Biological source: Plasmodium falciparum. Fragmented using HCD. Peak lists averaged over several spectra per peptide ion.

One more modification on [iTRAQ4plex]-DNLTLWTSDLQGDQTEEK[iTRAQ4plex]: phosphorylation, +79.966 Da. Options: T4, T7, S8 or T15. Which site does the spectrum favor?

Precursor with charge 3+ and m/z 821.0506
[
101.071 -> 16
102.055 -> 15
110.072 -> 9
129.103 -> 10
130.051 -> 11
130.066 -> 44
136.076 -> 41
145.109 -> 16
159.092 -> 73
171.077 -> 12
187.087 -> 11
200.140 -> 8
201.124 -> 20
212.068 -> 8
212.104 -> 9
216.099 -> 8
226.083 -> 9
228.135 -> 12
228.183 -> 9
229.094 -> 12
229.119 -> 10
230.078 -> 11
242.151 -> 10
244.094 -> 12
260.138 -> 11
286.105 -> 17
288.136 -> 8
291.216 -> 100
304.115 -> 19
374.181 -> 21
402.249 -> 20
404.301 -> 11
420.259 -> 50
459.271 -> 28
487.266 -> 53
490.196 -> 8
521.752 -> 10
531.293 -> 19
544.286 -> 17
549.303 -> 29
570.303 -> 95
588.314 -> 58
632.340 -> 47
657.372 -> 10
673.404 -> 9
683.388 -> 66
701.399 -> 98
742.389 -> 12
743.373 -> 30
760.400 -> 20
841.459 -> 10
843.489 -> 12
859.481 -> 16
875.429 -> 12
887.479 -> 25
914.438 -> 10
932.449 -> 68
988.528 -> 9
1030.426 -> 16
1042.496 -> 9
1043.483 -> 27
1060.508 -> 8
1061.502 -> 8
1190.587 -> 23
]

The site of modification is T15; the peptide is [iTRAQ4plex]-DNLTLWTSDLQGDQT[Phospho]EEK[iTRAQ4plex]. The evidence from y7 at 1030.426 and b9 at 1190.587 fits T15 and not S8. The observation of b7 at 988.528, y7 at 1030.426 and b9 at 1190.587 is consistent with T15 and inconsistent with T7. Modification at T15 explains b4 at 588.314, b5 at 701.399 and b6 at 887.479; modification at T4 does not.

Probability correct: 0.99
Annotation:
| m/z | ion |
|---|---|
| 291.216 | y1 +K[iTRAQ4plex] |
| 420.259 | y2 +E |
| 549.303 | y3 +E |
| 1030.426 | y7 |
| 260.138 | b1 +[iTRAQ4plex]-D |
| 374.181 | b2 +N |
| 487.266 | b3 +L |
| 588.314 | b4 +T |
| 701.399 | b5 +L |
| 887.479 | b6 +W |
| 988.528 | b7 +T |
| 1190.587 | b9 +SD |
| 402.249 | y2-H2O |
| 531.293 | y3-H2O |
| 632.340 | y4-H3PO4 |
| 760.400 | y5-H3PO4 |
| 875.429 | y6-H3PO4 |
| 932.449 | y7-H3PO4 |
| 1060.508 | y8-H3PO4 |
| 570.303 | b4-H2O |
| 683.388 | b5-H2O |
| 459.271 | a3 |
| 673.404 | a5 |
| 859.481 | a6 |
| 200.140 | int NL-CO |
| 201.124 | int DL-CO |
| 216.099 | int DQ-CO |
| 228.135 | int NL |
| 229.119 | int DL |
| 242.151 | int LQ |
| 244.094 | int DQ |
| 286.105 | int TSD-H2O |
| 288.136 | int WT |
| 304.115 | int TSD |
| 490.196 | int WTSD |
| 101.071 | imm. Q |
| 102.055 | imm. E |
| 159.092 | imm. W |
| 145.109 | whole tag |
| 1061.502 | y8-H3PO4 M+1 |